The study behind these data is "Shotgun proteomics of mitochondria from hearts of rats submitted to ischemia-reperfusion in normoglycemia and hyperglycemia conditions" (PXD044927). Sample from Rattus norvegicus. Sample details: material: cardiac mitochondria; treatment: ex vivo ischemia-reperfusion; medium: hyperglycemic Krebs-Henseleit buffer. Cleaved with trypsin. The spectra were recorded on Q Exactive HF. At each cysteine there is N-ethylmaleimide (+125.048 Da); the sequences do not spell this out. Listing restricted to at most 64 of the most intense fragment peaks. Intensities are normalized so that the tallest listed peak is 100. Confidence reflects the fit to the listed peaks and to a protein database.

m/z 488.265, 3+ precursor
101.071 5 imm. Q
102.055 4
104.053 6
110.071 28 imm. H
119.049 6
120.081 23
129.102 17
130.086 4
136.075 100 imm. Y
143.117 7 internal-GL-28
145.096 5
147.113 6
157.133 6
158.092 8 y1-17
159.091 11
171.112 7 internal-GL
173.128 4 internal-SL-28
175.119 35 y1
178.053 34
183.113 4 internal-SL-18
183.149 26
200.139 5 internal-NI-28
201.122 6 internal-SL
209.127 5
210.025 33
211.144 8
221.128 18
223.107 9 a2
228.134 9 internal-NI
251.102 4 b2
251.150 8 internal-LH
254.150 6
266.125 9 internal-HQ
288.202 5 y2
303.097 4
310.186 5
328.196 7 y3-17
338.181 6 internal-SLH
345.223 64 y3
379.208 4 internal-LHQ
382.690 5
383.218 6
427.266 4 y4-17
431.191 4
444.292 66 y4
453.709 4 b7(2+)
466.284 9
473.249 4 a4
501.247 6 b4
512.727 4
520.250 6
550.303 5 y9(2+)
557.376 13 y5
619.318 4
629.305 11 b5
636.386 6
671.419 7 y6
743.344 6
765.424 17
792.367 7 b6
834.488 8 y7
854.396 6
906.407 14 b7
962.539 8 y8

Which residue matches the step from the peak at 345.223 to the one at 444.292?
The residue matching the gap of 99.069 is valine (V), residue mass 99.068.

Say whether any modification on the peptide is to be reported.
No, there is none to report.

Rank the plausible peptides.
{"YSLHQYNIVGLR": 0.99}

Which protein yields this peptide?
Methylcrotonoyl-CoA carboxylase subunit alpha, mitochondrial (Mccc1, Q5I0C3), residues 449 to 460.

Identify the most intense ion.
The peak at m/z 136.075 is assigned to imm. Y, which represents the immonium ion of tyrosine.